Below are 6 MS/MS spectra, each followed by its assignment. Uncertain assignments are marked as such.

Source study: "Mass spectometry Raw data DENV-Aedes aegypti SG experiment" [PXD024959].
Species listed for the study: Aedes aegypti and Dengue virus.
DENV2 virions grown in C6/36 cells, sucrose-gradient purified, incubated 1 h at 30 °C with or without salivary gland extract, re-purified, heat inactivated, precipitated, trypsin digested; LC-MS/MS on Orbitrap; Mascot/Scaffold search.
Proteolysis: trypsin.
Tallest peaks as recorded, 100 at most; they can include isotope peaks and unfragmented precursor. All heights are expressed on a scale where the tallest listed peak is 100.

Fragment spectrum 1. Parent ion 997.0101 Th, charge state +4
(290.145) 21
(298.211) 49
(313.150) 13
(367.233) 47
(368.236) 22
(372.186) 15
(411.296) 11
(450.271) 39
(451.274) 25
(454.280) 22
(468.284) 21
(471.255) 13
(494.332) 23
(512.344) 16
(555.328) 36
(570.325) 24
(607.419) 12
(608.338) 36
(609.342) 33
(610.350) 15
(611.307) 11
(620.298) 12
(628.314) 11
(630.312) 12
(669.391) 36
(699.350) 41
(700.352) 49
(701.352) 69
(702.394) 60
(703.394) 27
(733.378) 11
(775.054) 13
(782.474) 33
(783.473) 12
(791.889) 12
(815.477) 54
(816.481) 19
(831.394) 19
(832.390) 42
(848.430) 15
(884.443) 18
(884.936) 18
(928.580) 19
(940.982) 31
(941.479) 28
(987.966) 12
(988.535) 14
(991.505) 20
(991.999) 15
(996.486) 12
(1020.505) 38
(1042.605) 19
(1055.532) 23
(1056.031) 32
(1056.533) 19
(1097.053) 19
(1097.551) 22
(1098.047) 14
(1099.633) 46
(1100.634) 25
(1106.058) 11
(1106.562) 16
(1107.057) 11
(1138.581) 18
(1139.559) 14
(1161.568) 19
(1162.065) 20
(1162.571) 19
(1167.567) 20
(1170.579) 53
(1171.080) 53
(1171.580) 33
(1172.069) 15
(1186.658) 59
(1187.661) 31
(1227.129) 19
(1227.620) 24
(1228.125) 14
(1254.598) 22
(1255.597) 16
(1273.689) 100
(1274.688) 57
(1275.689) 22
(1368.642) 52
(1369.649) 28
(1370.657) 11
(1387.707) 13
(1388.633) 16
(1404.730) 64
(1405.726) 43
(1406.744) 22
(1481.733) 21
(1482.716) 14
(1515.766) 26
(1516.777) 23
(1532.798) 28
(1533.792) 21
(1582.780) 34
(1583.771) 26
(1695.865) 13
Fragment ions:
m/z 298.211: internal-VVV
m/z 372.186: b3+
m/z 411.296: internal-VVVL
m/z 454.280: y4+
m/z 471.255: b4+
m/z 555.328: y5+
m/z 570.325: b5+
m/z 669.391: b6+
m/z 702.394: y6+
m/z 703.394: y6+ M+1
m/z 782.474: b7+
m/z 783.473: b7+ M+1
m/z 815.477: y7+
m/z 816.481: y7+ M+1
m/z 884.443: b17++
m/z 884.936: b17++ M+1
m/z 940.982: b18++
m/z 941.479: b18++ M+1
m/z 991.505: b19++
m/z 991.999: b19++ M+1
m/z 1020.505: y29+++
m/z 1042.605: y9+
m/z 1055.532: b21++
m/z 1056.031: b21++ M+1
m/z 1056.533: b21++ M+2
m/z 1097.053: b22-H2O++
m/z 1097.551: b22-H2O++ M+1
m/z 1098.047: b22-H2O++ M+2
m/z 1099.633: y10+
m/z 1100.634: y10+ M+1
m/z 1106.058: b22++
m/z 1106.562: b22++ M+1
m/z 1107.057: b22++ M+2
m/z 1161.568: b23-H2O++
m/z 1162.065: b23-H2O++ M+1
m/z 1162.571: b23-H2O++ M+2
m/z 1170.579: b23++
m/z 1171.080: b23++ M+1
m/z 1171.580: b23++ M+2
m/z 1186.658: y11+
m/z 1187.661: y11+ M+1
m/z 1227.129: b24++
m/z 1227.620: b24++ M+1
m/z 1228.125: b24++ M+2
m/z 1273.689: y12+
m/z 1274.688: y12+ M+1
m/z 1275.689: y12+ M+2
m/z 1387.707: y13-NH3+
m/z 1404.730: y13+
m/z 1405.726: y13+ M+1
m/z 1515.766: y14-NH3+
m/z 1516.777: y14-NH3+ M+1
m/z 1532.798: y14+
m/z 1533.792: y14+ M+1
Best hit: KQDVVVLGSQEGAM[Oxidation]HTALTGATEIQMSSGNLLFTGHLK, probability 40% / KQDVVVLGSQEGAMH[Oxidation]TALTGATEIQMSSGNLLFTGHLK, probability 10% / KQDVVVLGSQEGAMH[Oxidation]TALTGATEIQMSSGNILFTGHLK, probability 10% / KQDVVVIGSQEGAMH[Oxidation]TALTGATEIQMSSGNLLFTGHLK, probability 10%

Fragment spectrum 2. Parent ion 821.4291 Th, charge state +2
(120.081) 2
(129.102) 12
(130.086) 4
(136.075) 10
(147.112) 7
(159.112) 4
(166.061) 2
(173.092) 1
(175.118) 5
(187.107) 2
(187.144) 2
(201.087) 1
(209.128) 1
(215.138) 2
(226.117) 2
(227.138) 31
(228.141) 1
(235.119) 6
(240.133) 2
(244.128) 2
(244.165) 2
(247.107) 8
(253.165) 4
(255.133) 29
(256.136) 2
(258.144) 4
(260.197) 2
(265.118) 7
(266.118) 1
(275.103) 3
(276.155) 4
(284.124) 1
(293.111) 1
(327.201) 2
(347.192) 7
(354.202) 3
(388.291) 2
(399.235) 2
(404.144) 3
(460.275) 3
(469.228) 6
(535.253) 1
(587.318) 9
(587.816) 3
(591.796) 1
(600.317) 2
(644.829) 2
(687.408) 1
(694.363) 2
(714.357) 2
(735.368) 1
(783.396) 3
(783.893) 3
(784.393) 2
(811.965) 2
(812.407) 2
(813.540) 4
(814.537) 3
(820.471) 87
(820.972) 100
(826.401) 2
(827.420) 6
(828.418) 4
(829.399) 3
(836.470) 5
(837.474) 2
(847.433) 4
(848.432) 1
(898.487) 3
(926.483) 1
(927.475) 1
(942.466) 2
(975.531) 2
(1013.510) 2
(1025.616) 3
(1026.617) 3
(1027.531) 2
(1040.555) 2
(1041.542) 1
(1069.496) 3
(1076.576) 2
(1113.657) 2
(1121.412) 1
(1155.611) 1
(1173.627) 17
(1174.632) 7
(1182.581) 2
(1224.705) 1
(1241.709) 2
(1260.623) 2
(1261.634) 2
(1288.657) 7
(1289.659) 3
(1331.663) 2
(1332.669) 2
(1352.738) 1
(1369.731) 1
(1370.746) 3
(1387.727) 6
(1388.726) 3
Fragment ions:
m/z 129.102: y1-H2O+
m/z 130.086: y1-NH3+
m/z 147.112: y1+
m/z 173.092: internal-AE-CO
m/z 201.087: internal-AE
m/z 227.138: a2+
m/z 228.141: a2+ M+1
m/z 255.133: b2+
m/z 256.136: b2+ M+1
m/z 258.144: y2-H2O+
m/z 276.155: y2+
m/z 327.201: internal-PTK
m/z 347.192: y3+
m/z 354.202: b3+
m/z 460.275: y4+
m/z 469.228: b4+
m/z 535.253: b9++
m/z 587.318: y10++
m/z 587.816: y10++ M+1
m/z 591.796: b10++
m/z 644.829: y11++
m/z 687.408: y6+
m/z 694.363: y12++
m/z 714.357: internal-PTKC[Carbamidomethyl]NL
m/z 847.433: y7+
m/z 848.432: y7+ M+1
m/z 975.531: y8+
m/z 1069.496: b9+
m/z 1076.576: y9+
m/z 1155.611: y10-H2O+
m/z 1173.627: y10+
m/z 1174.632: y10+ M+1
m/z 1182.581: b10+
m/z 1288.657: y11+
m/z 1289.659: y11+ M+1
m/z 1387.727: y12+
m/z 1388.726: y12+ M+1
Best hit: [Delta:H(2)C(2)]-EVVDPTKC[Carbamidomethyl]NLLAEK, probability 90%
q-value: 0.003
Protein: Alpha-2-HS-glycoprotein (AHSG, P12763)
Organism: Bos taurus
Order taken from the database: E1-V2

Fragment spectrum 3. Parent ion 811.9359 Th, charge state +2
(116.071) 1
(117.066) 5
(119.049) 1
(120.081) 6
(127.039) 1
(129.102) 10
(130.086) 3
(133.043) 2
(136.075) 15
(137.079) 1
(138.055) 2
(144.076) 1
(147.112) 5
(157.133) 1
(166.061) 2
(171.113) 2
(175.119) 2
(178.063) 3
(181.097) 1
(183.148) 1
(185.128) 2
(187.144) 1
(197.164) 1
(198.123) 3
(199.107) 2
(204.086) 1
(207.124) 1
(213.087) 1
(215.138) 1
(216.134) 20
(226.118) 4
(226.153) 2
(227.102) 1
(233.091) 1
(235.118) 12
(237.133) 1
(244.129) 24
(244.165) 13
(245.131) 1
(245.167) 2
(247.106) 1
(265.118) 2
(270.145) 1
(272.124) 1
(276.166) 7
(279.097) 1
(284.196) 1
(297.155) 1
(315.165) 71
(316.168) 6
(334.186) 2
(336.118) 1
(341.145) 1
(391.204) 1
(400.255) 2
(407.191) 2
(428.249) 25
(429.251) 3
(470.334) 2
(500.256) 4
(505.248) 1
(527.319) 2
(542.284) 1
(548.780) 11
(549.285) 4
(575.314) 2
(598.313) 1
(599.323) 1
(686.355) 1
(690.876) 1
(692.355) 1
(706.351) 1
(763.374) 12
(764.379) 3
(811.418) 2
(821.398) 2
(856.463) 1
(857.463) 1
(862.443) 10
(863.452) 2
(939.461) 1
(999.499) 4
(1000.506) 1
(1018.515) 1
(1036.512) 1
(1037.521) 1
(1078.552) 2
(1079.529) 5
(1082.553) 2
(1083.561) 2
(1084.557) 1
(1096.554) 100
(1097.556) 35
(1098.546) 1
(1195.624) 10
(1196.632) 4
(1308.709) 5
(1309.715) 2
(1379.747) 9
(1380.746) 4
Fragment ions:
m/z 117.066: a1+
m/z 157.133: internal-AL-CO
m/z 171.113: internal-VA
m/z 175.119: y1+
m/z 185.128: internal-AL
m/z 207.124: internal-PH-CO
m/z 216.134: a2+
m/z 226.118: b2-H2O+
m/z 235.118: internal-PH
m/z 237.133: internal-HV
m/z 244.129: b2+
m/z 245.131: b2+ M+1
m/z 276.166: y2+
m/z 284.196: internal-VAL
m/z 297.155: b3-H2O+
m/z 315.165: b3+
m/z 316.168: b3+ M+1
m/z 334.186: internal-VPH
m/z 400.255: a4+
m/z 428.249: b4+
m/z 429.251: b4+ M+1
m/z 500.256: y9++
m/z 527.319: b5+
m/z 548.780: y10++
m/z 549.285: y10++ M+1
m/z 575.314: y5+
m/z 598.313: y11++
m/z 706.351: y6+
m/z 763.374: y7+
m/z 764.379: y7+ M+1
m/z 862.443: y8+
m/z 863.452: y8+ M+1
m/z 999.499: y9+
m/z 1000.506: y9+ M+1
m/z 1078.552: y10-H2O+
m/z 1079.529: y10-NH3+
m/z 1096.554: y10+
m/z 1097.556: y10+ M+1
m/z 1195.624: y11+
m/z 1196.632: y11+ M+1
m/z 1308.709: y12+
m/z 1309.715: y12+ M+1
m/z 1379.747: y13+
m/z 1380.746: y13+ M+1
Best hit: [Carbamidomethyl]-SVALVPHVGMGLETR, probability 75%

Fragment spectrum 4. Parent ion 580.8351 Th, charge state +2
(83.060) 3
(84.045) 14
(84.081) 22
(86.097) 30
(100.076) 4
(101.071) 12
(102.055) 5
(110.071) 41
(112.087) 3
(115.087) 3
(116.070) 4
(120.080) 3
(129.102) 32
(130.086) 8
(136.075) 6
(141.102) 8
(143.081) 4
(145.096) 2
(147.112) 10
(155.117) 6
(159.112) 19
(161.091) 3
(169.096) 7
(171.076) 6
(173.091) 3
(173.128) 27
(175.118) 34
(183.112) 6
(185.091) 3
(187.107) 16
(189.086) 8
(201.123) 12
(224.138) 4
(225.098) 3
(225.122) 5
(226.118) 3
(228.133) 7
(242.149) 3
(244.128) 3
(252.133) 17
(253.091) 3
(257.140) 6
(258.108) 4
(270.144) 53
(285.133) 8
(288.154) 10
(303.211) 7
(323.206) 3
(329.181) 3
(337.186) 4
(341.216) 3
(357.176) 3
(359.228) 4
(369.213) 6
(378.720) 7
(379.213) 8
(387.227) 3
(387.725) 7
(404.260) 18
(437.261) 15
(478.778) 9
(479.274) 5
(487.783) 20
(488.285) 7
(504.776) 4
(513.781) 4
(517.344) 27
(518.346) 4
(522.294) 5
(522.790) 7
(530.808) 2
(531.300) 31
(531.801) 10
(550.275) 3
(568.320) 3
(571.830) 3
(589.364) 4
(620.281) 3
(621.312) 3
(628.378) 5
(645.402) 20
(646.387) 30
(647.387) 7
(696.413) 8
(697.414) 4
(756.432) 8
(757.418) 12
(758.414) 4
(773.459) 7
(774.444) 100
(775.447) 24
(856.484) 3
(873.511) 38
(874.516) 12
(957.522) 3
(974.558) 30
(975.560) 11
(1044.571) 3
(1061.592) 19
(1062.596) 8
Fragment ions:
m/z 84.045: Q-NH3 immonium
m/z 84.081: K-NH3 immonium
m/z 86.097: L/I immonium
m/z 101.071: Q immonium
m/z 112.087: R-NH3 immonium
m/z 159.112: a2+
m/z 161.091: internal-ST-CO
m/z 169.096: b2-H2O+
m/z 171.076: internal-ST-H2O
m/z 173.128: internal-TV-CO
m/z 175.118: y1+
m/z 183.112: internal-TV-H2O
m/z 187.107: b2+
m/z 189.086: internal-ST
m/z 201.123: internal-TV
m/z 242.149: internal-QL
m/z 258.108: internal-Q[Deamidated]Q
m/z 270.144: b3-H2O+
m/z 288.154: b3+
m/z 303.211: y2+
m/z 323.206: y5++
m/z 357.176: internal-VQ[Deamidated]Q
m/z 369.213: b4-H2O+
m/z 378.720: y6-H2O++
m/z 379.213: y6-NH3++
m/z 387.725: y6++
m/z 404.260: y3+
m/z 437.261: y7++
m/z 478.778: y8-H2O++
m/z 487.783: y8++
m/z 488.285: y8++ M+1
m/z 517.344: y4+
m/z 518.346: y4+ M+1
m/z 522.294: y9-H2O++
m/z 522.790: y9-NH3++
m/z 531.300: y9++
m/z 531.801: y9++ M+1
m/z 571.830: precursor-H2O++
m/z 628.378: y5-NH3+
m/z 645.402: y5+
m/z 756.432: y6-H2O+
m/z 774.444: y6+
m/z 775.447: y6+ M+1
m/z 856.484: y7-NH3+
m/z 873.511: y7+
m/z 874.516: y7+ M+1
m/z 974.558: y8+
m/z 975.560: y8+ M+1
m/z 1044.571: y9-NH3+
m/z 1061.592: y9+
m/z 1062.596: y9+ M+1
Best hit: VSTVQ[Deamidated]QLTKR, probability 95% / VSTVQQ[Deamidated]LTKR, probability 5%
These differ only in where the modification sits.
Order taken from the database: none

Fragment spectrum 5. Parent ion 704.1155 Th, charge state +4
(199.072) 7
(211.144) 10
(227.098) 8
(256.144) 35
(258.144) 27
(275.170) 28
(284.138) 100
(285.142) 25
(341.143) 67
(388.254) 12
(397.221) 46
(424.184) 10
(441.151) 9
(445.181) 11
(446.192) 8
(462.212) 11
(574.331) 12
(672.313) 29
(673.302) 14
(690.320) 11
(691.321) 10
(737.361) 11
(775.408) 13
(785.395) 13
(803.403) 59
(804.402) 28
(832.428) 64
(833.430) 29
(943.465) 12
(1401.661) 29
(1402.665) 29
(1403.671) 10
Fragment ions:
m/z 211.144: internal-LP
m/z 256.144: internal-PW-CO
m/z 258.144: y2-NH3+
m/z 275.170: y2+
m/z 284.138: internal-PW
m/z 285.142: internal-PW M+1
m/z 341.143: internal-PGAD
m/z 388.254: y3+
m/z 397.221: internal-LPW
m/z 445.181: b3-NH3+
m/z 462.212: b3+
m/z 574.331: y4+
m/z 672.313: b5-H2O+
m/z 673.302: b5-NH3+
m/z 690.320: b5+
m/z 691.321: b5+ M+1
m/z 775.408: y6+
m/z 785.395: b6-H2O+
m/z 803.403: b6+
m/z 804.402: b6+ M+1
m/z 832.428: y7+
m/z 833.430: y7+ M+1
m/z 943.465: y8-NH3+
m/z 1401.661: y13+
m/z 1402.665: y13+ M+1
m/z 1403.671: y13+ M+2
Best hit: QWFLDLPLPWLPGADTQGSNWIQK as its M+3 isotope, probability 90%
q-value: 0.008
Order taken from the database: Q1-F3, L4-D5, P7-L11, P12-Q17, S19-N20, Q23-K24

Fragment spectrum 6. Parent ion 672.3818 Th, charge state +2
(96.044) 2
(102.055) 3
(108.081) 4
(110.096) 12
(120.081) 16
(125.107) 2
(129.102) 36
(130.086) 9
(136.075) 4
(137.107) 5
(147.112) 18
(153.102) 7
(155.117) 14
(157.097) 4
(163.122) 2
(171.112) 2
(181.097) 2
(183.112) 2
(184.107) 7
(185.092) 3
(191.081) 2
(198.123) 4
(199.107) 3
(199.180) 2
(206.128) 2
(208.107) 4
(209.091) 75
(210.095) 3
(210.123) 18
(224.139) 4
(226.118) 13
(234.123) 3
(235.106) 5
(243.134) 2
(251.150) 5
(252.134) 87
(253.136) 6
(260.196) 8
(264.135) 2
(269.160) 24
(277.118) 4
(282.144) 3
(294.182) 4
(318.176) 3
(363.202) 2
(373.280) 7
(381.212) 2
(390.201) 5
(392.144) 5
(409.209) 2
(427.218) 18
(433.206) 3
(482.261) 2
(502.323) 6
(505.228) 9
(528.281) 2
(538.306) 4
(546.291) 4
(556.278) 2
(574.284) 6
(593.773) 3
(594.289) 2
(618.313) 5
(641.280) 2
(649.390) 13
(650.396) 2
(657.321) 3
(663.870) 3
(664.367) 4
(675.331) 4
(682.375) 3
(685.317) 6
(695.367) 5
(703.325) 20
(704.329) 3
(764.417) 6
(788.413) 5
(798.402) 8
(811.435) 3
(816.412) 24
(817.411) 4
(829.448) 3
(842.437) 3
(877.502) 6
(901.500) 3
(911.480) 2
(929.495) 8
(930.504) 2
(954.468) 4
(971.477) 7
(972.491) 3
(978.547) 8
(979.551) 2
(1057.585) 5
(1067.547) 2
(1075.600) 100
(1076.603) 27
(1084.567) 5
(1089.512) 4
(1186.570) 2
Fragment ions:
m/z 102.055: E immonium
m/z 120.081: F immonium
m/z 129.102: y1-H2O+
m/z 130.086: y1-NH3+
m/z 147.112: y1+
m/z 171.112: internal-PT-CO
m/z 181.097: internal-PT-H2O
m/z 199.107: internal-PT
m/z 243.134: internal-EL
m/z 251.150: b2-H2O+
m/z 252.134: b2-NH3+
m/z 253.136: b2-NH3+ M+1
m/z 260.196: y2+
m/z 269.160: b2+
m/z 277.118: internal-FE
m/z 373.280: y3+
m/z 390.201: internal-FEL
m/z 392.144: internal-DFE
m/z 427.218: internal-PTLD
m/z 502.323: y4+
m/z 505.228: internal-LDFE
m/z 538.306: y9++
m/z 574.284: internal-PTLDF
m/z 649.390: y5+
m/z 650.396: y5+ M+1
m/z 663.870: precursor-NH3++
m/z 664.367: precursor-NH3++ M+1
m/z 695.367: b6+
m/z 703.325: internal-PTLDFE
m/z 704.329: internal-PTLDFE M+1
m/z 764.417: y6+
m/z 842.437: b7+
m/z 877.502: y7+
m/z 971.477: b8+
m/z 978.547: y8+
m/z 979.551: y8+ M+1
m/z 1057.585: y9-H2O+
m/z 1067.547: b9-NH3+
m/z 1075.600: y9+
m/z 1076.603: y9+ M+1
m/z 1084.567: b9+
Best hit: [Delta:H(2)C(2)]-NKPTLDFELIK, probability 80%